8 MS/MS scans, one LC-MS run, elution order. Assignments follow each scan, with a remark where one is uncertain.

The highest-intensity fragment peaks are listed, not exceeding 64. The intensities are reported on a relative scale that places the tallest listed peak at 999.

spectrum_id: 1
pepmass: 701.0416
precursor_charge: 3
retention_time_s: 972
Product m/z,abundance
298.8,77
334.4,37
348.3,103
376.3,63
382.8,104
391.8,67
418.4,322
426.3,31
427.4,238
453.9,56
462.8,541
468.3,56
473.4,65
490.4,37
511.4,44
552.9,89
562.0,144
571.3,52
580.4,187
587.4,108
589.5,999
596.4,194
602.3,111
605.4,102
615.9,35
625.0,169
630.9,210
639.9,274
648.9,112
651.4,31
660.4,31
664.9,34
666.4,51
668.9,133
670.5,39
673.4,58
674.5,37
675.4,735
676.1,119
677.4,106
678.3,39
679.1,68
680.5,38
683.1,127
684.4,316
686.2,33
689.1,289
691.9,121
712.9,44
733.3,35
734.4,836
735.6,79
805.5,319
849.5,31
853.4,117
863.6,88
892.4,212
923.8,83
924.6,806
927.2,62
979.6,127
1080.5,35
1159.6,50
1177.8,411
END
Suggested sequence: no confident match
Measured neutral mass: 2100.103 Da

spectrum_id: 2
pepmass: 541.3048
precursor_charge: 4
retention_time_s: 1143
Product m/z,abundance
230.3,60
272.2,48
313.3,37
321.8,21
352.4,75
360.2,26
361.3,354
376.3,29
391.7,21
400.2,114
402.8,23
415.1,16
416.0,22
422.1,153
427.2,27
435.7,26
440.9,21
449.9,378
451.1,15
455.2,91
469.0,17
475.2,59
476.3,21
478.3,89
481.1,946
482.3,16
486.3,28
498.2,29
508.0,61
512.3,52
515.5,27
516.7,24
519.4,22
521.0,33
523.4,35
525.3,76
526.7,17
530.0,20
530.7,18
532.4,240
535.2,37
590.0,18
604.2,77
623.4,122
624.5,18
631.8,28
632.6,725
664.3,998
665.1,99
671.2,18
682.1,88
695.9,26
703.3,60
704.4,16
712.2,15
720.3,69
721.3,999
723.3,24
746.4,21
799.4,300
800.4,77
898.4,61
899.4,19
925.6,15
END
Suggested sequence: (tmt)-YYNEVGQK(tmt)PTM(ox)K(tmt) picked at isotope +1, 0.99
Bonds covered: 7 of 11; Source protein: Ferrochelatase, mitochondrial (Fech, P22315); Measured neutral mass: 2161.190 Da (M+1 peak)
Marked peaks:
m/z 721.3: y4
m/z 632.6: y7^2
m/z 449.9: b5^2
m/z 361.3: y4^2
m/z 799.4: b4
m/z 422.1: y7^3
m/z 623.4: y7-H2O^2
m/z 400.2: b4^2
m/z 455.2: y8^3
m/z 478.3: b6^2
m/z 682.1: y8^2
m/z 800.4: b4+i
m/z 898.4: b5
m/z 523.4: y2
m/z 376.3: y1
m/z 746.4: y9^2
m/z 899.4: b5+i

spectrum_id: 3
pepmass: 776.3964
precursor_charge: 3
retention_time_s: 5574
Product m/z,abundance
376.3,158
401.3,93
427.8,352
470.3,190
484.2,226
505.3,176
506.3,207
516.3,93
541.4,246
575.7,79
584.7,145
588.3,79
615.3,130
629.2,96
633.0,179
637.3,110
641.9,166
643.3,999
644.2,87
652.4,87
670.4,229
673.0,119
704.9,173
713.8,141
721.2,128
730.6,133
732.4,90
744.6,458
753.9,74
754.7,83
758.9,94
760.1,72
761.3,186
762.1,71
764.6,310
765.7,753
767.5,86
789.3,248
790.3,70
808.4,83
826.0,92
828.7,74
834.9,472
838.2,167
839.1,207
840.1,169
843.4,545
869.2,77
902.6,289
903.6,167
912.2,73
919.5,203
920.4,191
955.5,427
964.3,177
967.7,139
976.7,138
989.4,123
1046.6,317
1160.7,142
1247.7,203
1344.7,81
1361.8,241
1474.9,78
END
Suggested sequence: (tmt)-VPAELEQ(deam)IM(ox)DSDTFEK(tmt), 0.40
Measured neutral mass: 2326.167 Da
Marked peaks:
m/z 955.5: y6
m/z 505.3: y2
m/z 376.3: y1
m/z 967.7: b15-H2O^2
m/z 976.7: b15^2
m/z 730.6: y10^2 or b11^2
m/z 629.2: b9^2
m/z 652.4: y3
m/z 912.2: b14^2

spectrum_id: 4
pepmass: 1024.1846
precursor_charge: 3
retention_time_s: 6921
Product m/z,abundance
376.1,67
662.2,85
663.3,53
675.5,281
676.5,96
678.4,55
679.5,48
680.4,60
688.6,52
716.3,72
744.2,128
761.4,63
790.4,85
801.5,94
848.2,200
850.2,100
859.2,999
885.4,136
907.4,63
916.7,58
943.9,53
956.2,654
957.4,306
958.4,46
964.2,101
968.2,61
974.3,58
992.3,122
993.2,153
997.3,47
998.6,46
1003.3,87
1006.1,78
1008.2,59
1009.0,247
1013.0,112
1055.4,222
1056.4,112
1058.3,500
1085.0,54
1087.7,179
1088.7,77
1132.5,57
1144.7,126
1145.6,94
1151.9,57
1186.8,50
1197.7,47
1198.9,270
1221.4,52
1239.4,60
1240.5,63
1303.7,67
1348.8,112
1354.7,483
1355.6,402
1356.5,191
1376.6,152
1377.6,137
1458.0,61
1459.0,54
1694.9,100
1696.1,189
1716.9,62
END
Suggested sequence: (tmt)-D(-h2o)DGNMPDVPSHPQDPLGPSLDWLK(tmt), 0.45; or (tmt)-DD(-h2o)GNMPDVPSHPQDPLGPSLDWLK(tmt), 0.45
Source protein: NADH dehydrogenase [ubiquinone] 1 alpha subcomplex subunit 3 (Ndufa3, Q9CQ91); Measured neutral mass: 3069.532 Da
Marked peaks (top candidate):
m/z 859.2: b14^2
m/z 956.2: b7
m/z 1058.3: y17^2
m/z 1354.7: y10
m/z 1355.6: y10+i
m/z 957.4: b7+i
m/z 675.5: y3
m/z 1198.9: b21^2
m/z 1009.0: y16^2
m/z 1055.4: b8
m/z 848.2: y13^2
m/z 1087.7: y7
m/z 1376.6: b11
m/z 1377.6: b11+i
m/z 885.4: y5-H2O
m/z 744.2: b5
m/z 1144.7: y8
m/z 992.3: b17^2
m/z 1056.4: b8+i
m/z 964.2: b16^2
m/z 1694.9: y13
m/z 676.5: y3+i
m/z 1145.6: y8+i
m/z 801.5: b13^2
m/z 790.4: y4
m/z 1088.7: y7+i
m/z 716.3: a5
m/z 376.1: y1
m/z 1716.9: b14
m/z 1239.4: b10
m/z 916.7: y14^2

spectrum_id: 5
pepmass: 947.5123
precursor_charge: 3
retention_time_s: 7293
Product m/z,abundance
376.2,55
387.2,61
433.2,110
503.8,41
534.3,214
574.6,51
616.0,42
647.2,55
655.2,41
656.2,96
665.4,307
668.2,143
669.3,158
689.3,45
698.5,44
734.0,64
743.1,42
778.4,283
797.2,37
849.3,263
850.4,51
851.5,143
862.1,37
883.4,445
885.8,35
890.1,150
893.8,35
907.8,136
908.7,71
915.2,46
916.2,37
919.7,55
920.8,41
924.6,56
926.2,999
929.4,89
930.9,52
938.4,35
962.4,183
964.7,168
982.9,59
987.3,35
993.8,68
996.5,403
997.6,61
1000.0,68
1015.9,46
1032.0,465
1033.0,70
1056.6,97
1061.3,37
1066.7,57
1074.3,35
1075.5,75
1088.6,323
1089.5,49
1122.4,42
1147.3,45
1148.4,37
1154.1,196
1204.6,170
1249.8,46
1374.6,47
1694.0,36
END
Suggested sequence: (tmt)-K(tmt)ADC(cam)TITM(ox)ADSD(-h2o)LLALMTGK(tmt), 0.25; or (tmt)-K(tmt)ADC(cam)TITM(ox)AD(-h2o)SDLLALMTGK(tmt), 0.25; or (tmt)-K(tmt)ADC(cam)TITM(ox)ADS(-h2o)DLLALMTGK(tmt), 0.25; or (tmt)-K(tmt)ADC(cam)TIT(-h2o)M(ox)ADSDLLALMTGK(tmt), 0.10
Source protein: Sterol carrier protein 2 (Scp2, P32020); Measured neutral mass: 2839.515 Da
Marked peaks (top candidate):
m/z 1032.0: b15^2
m/z 883.4: b12^2
m/z 996.5: b14^2
m/z 1088.6: b16^2
m/z 665.4: y4
m/z 778.4: y5
m/z 849.3: y6
m/z 534.3: y3
m/z 1154.1: b17^2
m/z 962.4: y7
m/z 1204.6: b18^2
m/z 433.2: y2
m/z 1075.5: y8
m/z 734.0: b9^2
m/z 387.2: b3^2
m/z 376.2: y1
m/z 930.9: b13-H2O^2
m/z 850.4: y6+i
m/z 1374.6: y11
m/z 698.5: b8^2
m/z 797.2: y13^2
m/z 1694.0: y14

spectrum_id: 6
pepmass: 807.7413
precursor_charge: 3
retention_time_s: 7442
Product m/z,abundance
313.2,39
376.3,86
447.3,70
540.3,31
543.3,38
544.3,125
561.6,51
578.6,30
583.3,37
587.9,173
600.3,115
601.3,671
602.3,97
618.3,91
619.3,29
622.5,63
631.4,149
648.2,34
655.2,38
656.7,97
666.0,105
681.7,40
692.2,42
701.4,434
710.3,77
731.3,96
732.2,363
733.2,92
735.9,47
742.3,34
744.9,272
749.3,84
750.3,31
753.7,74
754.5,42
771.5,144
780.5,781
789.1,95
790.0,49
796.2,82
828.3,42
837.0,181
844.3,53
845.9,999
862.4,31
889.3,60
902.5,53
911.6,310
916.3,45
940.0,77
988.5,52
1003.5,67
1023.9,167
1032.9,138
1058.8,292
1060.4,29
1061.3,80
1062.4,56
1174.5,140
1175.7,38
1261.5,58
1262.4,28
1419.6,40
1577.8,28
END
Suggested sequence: none found
Measured neutral mass: 2420.202 Da

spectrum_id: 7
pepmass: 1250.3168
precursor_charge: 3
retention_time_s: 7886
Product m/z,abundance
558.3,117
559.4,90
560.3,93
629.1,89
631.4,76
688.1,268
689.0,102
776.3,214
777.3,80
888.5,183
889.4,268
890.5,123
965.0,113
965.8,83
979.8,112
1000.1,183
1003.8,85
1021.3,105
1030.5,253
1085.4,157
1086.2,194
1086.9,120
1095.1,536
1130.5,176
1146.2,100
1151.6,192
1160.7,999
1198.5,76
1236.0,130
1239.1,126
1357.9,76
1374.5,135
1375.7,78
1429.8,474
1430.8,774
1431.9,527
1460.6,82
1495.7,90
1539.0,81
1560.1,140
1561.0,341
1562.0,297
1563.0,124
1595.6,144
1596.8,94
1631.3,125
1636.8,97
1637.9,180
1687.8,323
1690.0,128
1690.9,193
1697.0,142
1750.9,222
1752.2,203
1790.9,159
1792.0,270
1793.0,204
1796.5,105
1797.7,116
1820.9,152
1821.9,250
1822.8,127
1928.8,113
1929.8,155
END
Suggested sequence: (tmt)-QAEAFLNN(deam)QEYVLAHTEMPTTLEGAEAAIK(tmt), 0.35; or (tmt)-QAEAFLNNQ(deam)EYVLAHTEMPTTLEGAEAAIK(tmt), 0.30; or (tmt)-QAEAFLN(deam)NQEYVLAHTEMPTTLEGAEAAIK(tmt), 0.10; or (tmt)-QAEAFLNNQEYVLAHTEMPTTLEGAEAAIK(tmt) picked at isotope +1, 0.10
Source protein: Spectrin beta chain, non-erythrocytic 1 (Sptbn1, Q62261); Measured neutral mass: 3747.929 Da
Marked peaks (top candidate):
m/z 1160.7: b18^2
m/z 1430.8: y24^2
m/z 1095.1: b17^2
m/z 1429.8: y12
m/z 1561.0: y26^2 or y13
m/z 1687.8: b29^2
m/z 889.4: b6
m/z 1030.5: b16^2
m/z 1821.9: b14
m/z 1750.9: b13
m/z 776.3: b5
m/z 1086.2: b17-H2O^2
m/z 1151.6: b18-H2O^2
m/z 1000.1: y17^2
m/z 888.5: y7
m/z 1637.9: b12
m/z 1130.5: y9
m/z 1790.9: y15
m/z 1595.6: b27^2
m/z 1560.1: b26^2
m/z 1690.0: y14
m/z 1822.8: b14+i
m/z 890.5: b6+i
m/z 558.3: b3
m/z 965.0: y16^2
m/z 979.8: b15^2
m/z 560.3: y3
m/z 1495.7: b25^2
m/z 777.3: b5+i
m/z 1375.7: b10
m/z 631.4: y4

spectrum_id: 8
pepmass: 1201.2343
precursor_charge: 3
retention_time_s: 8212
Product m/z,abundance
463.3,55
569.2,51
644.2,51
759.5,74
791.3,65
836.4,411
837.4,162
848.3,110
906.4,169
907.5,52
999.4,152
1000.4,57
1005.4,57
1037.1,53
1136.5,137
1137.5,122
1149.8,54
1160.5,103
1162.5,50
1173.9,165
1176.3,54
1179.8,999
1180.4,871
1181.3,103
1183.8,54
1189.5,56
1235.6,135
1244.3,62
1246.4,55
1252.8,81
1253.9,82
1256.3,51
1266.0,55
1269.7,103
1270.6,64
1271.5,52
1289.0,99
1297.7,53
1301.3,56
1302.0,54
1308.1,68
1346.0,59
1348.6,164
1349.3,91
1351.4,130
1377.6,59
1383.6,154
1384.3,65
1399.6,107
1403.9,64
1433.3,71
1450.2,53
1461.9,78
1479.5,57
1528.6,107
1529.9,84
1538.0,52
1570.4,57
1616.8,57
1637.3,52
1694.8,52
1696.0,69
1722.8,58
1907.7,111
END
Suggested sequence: (tmt)-VSEVFDC(cam)WFESGSM(ox)PYAQVHYPFESK(tmt) picked at isotope +1, 0.55; or (tmt)-VSEVFDC(cam)WFESGSM(ox)PYAQ(deam)VHYPFESK(tmt), 0.30
Source protein: Isoleucine--tRNA ligase, cytoplasmic (Iars1, Q8BU30); Measured neutral mass: 3600.681 Da (M+1 peak)
Marked peaks (top candidate):
m/z 836.4: y5
m/z 906.4: b6
m/z 1348.6: y20^2
m/z 837.4: y5+i
m/z 1383.6: b21^2
m/z 999.4: y6
m/z 1136.5: y7
m/z 1235.6: y8
m/z 1137.5: y7+i
m/z 848.3: y12^2
m/z 1528.6: b10 or y23^2
m/z 1399.6: b9
m/z 791.3: b5
m/z 1000.4: y6+i
m/z 463.3: y2
m/z 1302.0: b20^2
m/z 1037.1: y16^2
m/z 1694.8: y12
m/z 907.5: b6+i
m/z 644.2: b4

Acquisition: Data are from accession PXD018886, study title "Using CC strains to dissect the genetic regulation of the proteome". The sample was obtained from Mus musculus. Liver proteomes from male and female mice of 58 Collaborative Cross inbred strains were profiled to study genetic and sex regulation of protein abundance and map protein QTLs. Samples were multiplexed in twelve TMT11plex sets with a pooled reference channel, each fractionated before LC-MS/MS. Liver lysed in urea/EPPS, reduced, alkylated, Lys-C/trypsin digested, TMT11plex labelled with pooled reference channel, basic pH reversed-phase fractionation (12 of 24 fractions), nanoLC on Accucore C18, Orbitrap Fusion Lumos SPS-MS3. The sample: material: liver; strain: Collaborative Cross inbred strains (mixed); mixed: 10 Collaborative Cross mice of both sexes plus pooled reference channel. The proteins were cleaved with trypsin. MS instrument: Orbitrap Fusion Lumos | fragmentation: CID. Fragment m/z values are accurate only to about 0.5.